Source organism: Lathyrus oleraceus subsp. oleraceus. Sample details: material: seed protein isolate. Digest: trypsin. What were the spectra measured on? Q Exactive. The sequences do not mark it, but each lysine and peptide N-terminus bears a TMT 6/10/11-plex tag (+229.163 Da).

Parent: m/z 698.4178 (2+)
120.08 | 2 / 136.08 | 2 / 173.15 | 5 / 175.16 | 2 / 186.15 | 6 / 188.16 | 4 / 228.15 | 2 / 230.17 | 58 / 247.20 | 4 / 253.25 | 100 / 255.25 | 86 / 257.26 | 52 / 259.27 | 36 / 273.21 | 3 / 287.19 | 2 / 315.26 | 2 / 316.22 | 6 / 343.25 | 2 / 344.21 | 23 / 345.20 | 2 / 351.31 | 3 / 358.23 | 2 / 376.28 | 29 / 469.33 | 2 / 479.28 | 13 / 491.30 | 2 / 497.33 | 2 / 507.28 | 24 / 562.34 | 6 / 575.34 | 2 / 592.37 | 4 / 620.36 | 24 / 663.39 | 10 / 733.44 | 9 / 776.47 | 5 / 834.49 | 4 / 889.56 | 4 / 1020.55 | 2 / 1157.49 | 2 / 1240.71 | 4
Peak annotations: 136.08 (imm(Y)) | 230.17 (whole tag) | 316.22 (a1) | 344.21 (b1) | 376.28 (y1) | 479.28 (a2) | 491.30 (y2) | 507.28 (b2) | 562.34 (y3) | 592.37 (a3) | 620.36 (b3) | 663.39 (y4) | 733.44 (b4) | 776.47 (y5) | 834.49 (b5) | 889.56 (y6) | 1020.55 (b7)
Candidate: NYLLTADK (99%)
PTMs: only the fixed ones
Theoretical neutral mass: 1394.8175 Da
Error: +2.5 ppm
Matched intensity: 41%
Bond coverage: 7 of 7
Neutral mass: 1394.821 Da